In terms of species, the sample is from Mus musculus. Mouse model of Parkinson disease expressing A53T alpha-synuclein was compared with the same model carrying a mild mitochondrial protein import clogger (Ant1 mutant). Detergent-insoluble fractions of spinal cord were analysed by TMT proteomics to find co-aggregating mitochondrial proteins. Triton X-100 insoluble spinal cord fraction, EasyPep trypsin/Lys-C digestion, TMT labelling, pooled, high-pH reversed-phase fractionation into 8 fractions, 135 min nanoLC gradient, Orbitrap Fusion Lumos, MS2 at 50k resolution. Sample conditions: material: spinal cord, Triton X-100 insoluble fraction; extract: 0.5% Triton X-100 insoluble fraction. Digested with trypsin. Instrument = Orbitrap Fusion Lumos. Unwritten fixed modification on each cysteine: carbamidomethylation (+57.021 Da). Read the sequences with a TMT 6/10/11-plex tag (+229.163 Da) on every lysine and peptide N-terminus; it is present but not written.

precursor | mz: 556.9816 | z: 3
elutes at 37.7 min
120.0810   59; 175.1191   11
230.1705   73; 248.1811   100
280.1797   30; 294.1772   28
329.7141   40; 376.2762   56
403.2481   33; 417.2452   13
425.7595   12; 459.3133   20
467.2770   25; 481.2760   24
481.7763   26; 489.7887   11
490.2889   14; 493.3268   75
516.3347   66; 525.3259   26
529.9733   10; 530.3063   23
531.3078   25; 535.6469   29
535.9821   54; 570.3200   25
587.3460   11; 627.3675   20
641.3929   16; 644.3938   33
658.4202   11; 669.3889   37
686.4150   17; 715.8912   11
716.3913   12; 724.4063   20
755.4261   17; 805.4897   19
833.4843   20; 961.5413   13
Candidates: {"RNSVFQQGM(+15.99)K": "99%"}
Formula: C66[13C]8H123N19[15N]2O20S
Theoretical neutral mass: 1667.9183 Da
Error: +2.8 ppm
Matched intensity: 54%
Bond coverage: 5 of 9
Precursor neutral mass: 1667.923 Da
Residues the ladder does not order: R1-S3, Q7-M9
Explained peaks: 230.17 = tag ion, 516.33 = y3-CH4SO, 120.08 = imm F, 376.28 = y1, 535.98 = p-CH4SO 3+ isotope, 669.39 = b4-NH3, 644.39 = y4-CH4SO, 535.65 = p-CH4SO 3+, 294.18 = b3 2+, 481.78 = b6 2+ isotope, 570.32 = b3-NH3, 481.28 = b6 2+, 833.48 = b5, 459.31 = y2-CH4SO, 805.49 = a5, 686.42 = b4, 417.25 = b5 2+, 961.54 = b6, 658.42 = a4, 587.35 = b3